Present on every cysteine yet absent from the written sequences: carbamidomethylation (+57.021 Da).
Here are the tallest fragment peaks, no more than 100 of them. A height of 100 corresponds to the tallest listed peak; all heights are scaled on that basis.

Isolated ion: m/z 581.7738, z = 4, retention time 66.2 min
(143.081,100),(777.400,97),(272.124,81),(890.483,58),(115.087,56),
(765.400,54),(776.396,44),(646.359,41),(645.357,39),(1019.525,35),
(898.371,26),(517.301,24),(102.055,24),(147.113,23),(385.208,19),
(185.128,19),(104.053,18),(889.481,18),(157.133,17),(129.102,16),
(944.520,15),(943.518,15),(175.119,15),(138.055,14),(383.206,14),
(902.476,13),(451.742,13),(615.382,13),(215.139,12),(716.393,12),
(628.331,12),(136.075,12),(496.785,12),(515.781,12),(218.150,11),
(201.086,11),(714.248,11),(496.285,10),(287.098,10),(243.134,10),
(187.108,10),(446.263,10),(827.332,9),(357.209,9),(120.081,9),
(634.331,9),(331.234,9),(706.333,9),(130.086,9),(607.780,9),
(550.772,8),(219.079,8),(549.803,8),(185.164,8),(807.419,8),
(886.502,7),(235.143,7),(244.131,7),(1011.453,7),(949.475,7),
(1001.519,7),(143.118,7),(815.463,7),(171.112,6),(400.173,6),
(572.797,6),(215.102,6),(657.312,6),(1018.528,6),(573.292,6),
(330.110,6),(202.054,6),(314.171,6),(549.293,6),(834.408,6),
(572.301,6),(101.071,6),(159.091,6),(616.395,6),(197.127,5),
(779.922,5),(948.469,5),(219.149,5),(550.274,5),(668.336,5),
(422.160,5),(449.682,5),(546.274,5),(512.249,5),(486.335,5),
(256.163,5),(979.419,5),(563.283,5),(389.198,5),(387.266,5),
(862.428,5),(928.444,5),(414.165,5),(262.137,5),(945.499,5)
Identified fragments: {"175.12": "y1 +R", "512.25": "y4 +EHA", "668.34": "y6 +GV", "765.40": "y7 +P", "383.21": "y7++", "550.27": "y10++ +GNY", "607.78": "y11++ +D", "657.31": "y12++ +V", "219.08": "b2 +AM(+15.99)", "714.25": "b7", "827.33": "b8 +I", "414.17": "b8++", "898.37": "b9 +A", "449.68": "b9++", "1011.45": "b10 +I", "102.06": "immonium E", "104.05": "immonium M", "136.08": "immonium Y"}
Putative peptide: AM(+15.99)GHGDEIAIVDGNYPGVEHAR
Confidence: 0.90
Calculated monoisotopic mass: 2323.0651 Da; Backbone bonds with an ion: 11 of 21; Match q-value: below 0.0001; Neutral mass: 2323.066 Da
Probable second peptide in the scan: AAELMQADLAK [z=2] - b2 143.08, y1 147.11, y2 218.15, b3 272.12, y3 331.23, b4 385.21, y4 446.26, y6 645.36, y7 776.40, y8 889.48

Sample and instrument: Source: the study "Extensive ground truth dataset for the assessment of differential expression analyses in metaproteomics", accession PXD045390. The digest was prepared with trypsin. MS instrument: Orbitrap Exploris 480 | fragmentation: HCD.